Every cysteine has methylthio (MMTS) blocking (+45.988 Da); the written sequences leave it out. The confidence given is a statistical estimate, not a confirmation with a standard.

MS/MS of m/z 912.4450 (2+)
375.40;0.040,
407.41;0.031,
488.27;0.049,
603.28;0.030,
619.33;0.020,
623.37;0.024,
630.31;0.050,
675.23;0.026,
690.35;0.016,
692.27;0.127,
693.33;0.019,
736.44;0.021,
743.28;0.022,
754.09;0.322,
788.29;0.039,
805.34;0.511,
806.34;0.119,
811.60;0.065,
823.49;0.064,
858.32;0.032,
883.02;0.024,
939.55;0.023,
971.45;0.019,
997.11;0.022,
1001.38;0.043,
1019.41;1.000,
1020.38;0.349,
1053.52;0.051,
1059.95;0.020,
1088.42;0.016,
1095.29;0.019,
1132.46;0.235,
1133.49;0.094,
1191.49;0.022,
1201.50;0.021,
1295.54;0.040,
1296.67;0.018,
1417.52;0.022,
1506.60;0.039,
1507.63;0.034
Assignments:
- 407.41: y3
- 623.37: y5
- 736.44: y6
- 823.49: y7
- 1019.41: y9
- 1132.46: y10
- 1295.54: y11
- 1506.60: y13
- 754.09: y13++
- 811.60: y14++
- 692.27: b6
- 805.34: b7
- 1088.42: b10
- 1201.50: b11
- 1417.52: b13
- 675.23: b6-NH3
- 788.29: b7-NH3
- 693.33: b6 isotope
- 1020.38: y9 isotope
- 1133.49: y10 isotope
- 1296.67: y11 isotope
- 1507.63: y13 isotope
Proposed peptide: MADPNYIPVSLTDPYK (prob. 99%)
Mods: none
Elemental formula: C83H126N18O26S
Bonds covered: 9 of 15
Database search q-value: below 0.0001

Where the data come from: The sample derives from Bemisia tabaci. Sample conditions: material: whole adult insects; medium: cotton seedlings. The peptides result from digestion with trypsin. The mass spectrometer was LTQ Orbitrap Velos. Fragments were measured at unit resolution, so match them within 0.5 m/z.